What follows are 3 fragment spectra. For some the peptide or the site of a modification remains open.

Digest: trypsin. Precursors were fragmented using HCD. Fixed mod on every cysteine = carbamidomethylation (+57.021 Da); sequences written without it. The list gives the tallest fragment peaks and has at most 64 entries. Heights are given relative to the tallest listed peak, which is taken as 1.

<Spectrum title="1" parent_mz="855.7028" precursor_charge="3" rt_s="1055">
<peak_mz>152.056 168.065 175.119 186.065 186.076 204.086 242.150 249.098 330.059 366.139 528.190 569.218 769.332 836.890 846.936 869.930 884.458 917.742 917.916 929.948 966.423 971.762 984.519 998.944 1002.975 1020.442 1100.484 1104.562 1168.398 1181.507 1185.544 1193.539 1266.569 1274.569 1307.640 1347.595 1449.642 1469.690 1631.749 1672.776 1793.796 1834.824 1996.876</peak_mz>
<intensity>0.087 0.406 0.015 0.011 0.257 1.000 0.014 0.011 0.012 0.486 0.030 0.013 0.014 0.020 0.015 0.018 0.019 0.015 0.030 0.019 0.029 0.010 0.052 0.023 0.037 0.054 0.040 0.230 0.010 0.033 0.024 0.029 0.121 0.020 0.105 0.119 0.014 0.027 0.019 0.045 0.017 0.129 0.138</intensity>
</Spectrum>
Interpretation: unidentified

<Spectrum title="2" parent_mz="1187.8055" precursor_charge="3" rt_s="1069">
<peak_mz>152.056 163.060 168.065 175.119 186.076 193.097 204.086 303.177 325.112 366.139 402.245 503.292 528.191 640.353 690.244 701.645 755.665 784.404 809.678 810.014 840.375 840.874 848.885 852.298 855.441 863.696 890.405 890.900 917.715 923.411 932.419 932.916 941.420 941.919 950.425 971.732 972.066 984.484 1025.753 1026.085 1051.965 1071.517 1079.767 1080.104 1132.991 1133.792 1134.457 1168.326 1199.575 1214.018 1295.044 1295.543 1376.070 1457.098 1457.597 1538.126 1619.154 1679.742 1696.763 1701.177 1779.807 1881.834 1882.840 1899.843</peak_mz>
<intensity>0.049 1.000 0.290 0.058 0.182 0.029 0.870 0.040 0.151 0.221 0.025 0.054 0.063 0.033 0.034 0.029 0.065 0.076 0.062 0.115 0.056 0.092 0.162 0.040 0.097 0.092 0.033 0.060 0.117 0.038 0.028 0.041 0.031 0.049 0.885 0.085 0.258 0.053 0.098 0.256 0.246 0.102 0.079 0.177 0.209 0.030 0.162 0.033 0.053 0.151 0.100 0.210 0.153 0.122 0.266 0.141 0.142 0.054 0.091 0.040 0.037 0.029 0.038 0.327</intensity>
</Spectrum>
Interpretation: GYYN(+1864.63)QSEGGSHTIQR
P(correct): 0.90
Modifications: an N-glycan of composition HexNAc2Hex9 on N4
Precursor mass error: +0.1 ppm
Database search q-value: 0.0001
Stretches of unproven order: G1-N4, G8-I13
Peak assignments:
168.065,HexNAc-2H2O oxonium
175.119,y1
186.076,HexNAc-H2O oxonium
193.097,a2
204.086,HexNAc oxonium
303.177,y2
366.139,HexHexNAc oxonium
528.191,Hex2HexNAc oxonium
701.645,Y2+++
755.665,Y3+++
809.678,Y4+++
810.014,Y4+++ 13C
848.885,Y0++
855.441,y8
863.696,Y5+++
950.425,Y1++
984.484,y9
1051.965,Y2++
1071.517,y10
1132.991,Y3++
1199.575,y11
1214.018,Y4++
1295.044,Y5++
1295.543,Y5++ 13C
1696.763,Y0
1899.843,Y1

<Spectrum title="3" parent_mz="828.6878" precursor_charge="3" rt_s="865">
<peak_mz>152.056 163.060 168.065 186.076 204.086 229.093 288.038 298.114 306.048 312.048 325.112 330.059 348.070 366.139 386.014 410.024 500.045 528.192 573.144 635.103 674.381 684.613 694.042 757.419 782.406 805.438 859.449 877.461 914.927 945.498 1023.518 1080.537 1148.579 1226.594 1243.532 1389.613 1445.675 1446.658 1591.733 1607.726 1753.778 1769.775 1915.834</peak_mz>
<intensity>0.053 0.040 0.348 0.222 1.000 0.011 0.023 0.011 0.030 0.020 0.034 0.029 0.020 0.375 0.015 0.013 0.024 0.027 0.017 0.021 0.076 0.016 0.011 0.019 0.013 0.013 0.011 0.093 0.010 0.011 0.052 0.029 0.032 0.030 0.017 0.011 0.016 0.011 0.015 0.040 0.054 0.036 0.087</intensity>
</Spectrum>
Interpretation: unassigned